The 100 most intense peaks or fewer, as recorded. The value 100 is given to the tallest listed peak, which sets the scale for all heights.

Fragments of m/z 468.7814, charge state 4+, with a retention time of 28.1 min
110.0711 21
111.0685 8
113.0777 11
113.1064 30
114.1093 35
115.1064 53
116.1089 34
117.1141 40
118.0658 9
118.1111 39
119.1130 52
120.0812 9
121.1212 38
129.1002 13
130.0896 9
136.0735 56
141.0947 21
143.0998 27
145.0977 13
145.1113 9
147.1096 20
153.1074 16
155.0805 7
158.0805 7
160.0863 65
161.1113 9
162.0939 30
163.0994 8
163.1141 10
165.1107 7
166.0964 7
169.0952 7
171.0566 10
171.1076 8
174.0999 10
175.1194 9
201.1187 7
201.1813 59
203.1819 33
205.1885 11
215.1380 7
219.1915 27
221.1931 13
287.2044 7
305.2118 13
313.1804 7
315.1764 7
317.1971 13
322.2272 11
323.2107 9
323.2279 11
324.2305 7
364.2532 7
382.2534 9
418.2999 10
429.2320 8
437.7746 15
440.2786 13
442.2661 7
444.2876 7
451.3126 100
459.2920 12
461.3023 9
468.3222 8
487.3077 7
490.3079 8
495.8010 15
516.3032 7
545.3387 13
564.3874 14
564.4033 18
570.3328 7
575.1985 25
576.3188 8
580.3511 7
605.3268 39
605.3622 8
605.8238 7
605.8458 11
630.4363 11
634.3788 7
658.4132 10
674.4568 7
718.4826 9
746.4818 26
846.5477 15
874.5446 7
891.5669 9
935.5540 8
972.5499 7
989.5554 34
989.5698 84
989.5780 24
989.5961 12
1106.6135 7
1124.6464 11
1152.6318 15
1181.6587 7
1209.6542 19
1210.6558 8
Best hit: (+304.21)-RTIAQDYGVLK(+304.21) (prob. 99%)
Molecular formula: C70[13C]14H142N22[15N]2O23
Protein: Peroxiredoxin-1 (Prdx1, P35700)
Organism: Mus musculus
Order not shown by the fragments: R1-A4, L10-K11
Marked peaks:
reporter 113.11
reporter 114.11
reporter 115.11
reporter 116.11
reporter 117.11
reporter 118.11
reporter 119.11
reporter 121.12
imm(Y) 136.07
cleaved tag 305.21
b_5^2 437.77
b_2-NH3 545.34
y_2 564.40
b_8^2 605.33
b_8^2 13C 605.82
b_3-NH3 658.41
b_4 746.48
a_5 846.55
b_5 874.54
b_6-NH3 972.55
b_6 989.57
b_7 1152.63
a_8 1181.66
b_8 1209.65
b_8 13C 1210.66

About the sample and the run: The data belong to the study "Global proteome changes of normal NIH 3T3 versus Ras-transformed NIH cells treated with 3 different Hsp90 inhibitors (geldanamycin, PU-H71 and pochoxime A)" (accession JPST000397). The sample was taken from Mus musculus. Sample details: material: cultured fibroblast cells; time: 24 h treatment; medium: DMEM with 10% fetal bovine serum; mixed in run: normal NIH-3T3 and Ras-transformed NIH-3T3 cells treated with vehicle (DMSO), geldanamycin, PU-H71 or pochoxime A. Proteolytic enzyme: trypsin. Acquired on TripleTOF 5600.